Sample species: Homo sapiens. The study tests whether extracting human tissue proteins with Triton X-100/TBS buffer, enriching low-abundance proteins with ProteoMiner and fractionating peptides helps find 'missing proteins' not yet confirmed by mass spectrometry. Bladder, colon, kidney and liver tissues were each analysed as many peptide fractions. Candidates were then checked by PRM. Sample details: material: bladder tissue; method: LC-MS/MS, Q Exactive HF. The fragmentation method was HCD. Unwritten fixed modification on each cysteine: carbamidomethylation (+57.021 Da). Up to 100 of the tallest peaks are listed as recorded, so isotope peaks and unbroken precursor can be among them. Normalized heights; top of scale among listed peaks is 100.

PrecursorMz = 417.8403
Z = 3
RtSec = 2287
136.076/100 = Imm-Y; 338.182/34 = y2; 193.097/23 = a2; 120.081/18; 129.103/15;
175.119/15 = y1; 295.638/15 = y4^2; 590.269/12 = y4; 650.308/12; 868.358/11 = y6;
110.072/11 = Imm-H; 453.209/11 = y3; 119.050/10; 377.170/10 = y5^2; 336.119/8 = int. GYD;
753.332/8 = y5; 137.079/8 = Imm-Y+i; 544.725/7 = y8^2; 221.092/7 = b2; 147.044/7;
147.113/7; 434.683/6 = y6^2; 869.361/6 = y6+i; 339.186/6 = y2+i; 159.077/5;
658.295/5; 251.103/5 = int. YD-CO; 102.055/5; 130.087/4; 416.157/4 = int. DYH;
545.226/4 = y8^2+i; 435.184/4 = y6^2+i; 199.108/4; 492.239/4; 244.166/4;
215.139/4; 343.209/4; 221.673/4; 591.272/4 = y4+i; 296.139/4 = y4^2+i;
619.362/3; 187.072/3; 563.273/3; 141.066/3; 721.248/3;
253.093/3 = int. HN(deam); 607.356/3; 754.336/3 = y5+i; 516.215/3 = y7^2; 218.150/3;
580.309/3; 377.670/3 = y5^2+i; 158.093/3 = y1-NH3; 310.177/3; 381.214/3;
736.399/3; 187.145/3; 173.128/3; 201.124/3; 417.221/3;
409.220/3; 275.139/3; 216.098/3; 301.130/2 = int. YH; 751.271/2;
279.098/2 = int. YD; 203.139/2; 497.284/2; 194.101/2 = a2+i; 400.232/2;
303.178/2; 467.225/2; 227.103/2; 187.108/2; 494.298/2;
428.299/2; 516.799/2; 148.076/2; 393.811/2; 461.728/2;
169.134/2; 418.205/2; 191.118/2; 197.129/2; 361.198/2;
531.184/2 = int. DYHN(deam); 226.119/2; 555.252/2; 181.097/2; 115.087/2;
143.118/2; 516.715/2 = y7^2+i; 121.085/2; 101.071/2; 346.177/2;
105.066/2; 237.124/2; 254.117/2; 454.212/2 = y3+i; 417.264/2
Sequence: YGYDYHN(deam)YR, 99%
Calculated mass: 1250.4993 Da | Protein: Heterogeneous nuclear ribonucleoprotein Q (SYNCRIP, O60506) | Neutral mass: 1250.499 Da | Order taken from the database: none